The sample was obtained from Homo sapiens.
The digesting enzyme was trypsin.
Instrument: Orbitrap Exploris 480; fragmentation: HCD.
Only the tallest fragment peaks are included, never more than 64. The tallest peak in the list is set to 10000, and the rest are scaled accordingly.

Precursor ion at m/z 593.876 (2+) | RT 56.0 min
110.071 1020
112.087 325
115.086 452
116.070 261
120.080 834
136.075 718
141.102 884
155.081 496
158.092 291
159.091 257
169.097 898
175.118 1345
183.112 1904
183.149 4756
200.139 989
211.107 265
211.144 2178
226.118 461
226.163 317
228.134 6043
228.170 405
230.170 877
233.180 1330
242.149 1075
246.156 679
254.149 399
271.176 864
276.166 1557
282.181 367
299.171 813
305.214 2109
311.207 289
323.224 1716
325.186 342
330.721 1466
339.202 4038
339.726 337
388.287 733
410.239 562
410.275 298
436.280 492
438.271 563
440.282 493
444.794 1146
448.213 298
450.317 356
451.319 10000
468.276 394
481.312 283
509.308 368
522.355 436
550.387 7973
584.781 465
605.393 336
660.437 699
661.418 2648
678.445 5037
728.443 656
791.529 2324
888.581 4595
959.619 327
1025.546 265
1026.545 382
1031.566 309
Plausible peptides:
* AGVAPLQVK[TMTpro] (confidence 0.99)
Share of listed intensity explained: 73%
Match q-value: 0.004
From protein: Filamin-A (FLNA, P21333)
Protein positions: 1478-1486
Taxon: Homo sapiens
Measured neutral mass: 1185.737 Da
Labelled peaks: 141.102 internal AP-CO; 169.097 internal AP; 183.149 internal PL-CO; 200.139 a3; 211.144 internal PL; 228.134 b3; 242.149 internal LQ; 271.176 a4; 282.181 internal APL; 299.171 b4; 305.214 tag ion; 325.186 internal GVAP; 339.202 internal PLQ; 410.239 internal APLQ; 436.280 y5-NH3^2; 438.271 internal PLQV; 444.794 y5^2; 451.319 y1; 481.312 a6; 509.308 b6; 550.387 y2; 660.437 y3-H2O; 661.418 y3-NH3; 678.445 y3; 791.529 y4; 888.581 y5; 959.619 y6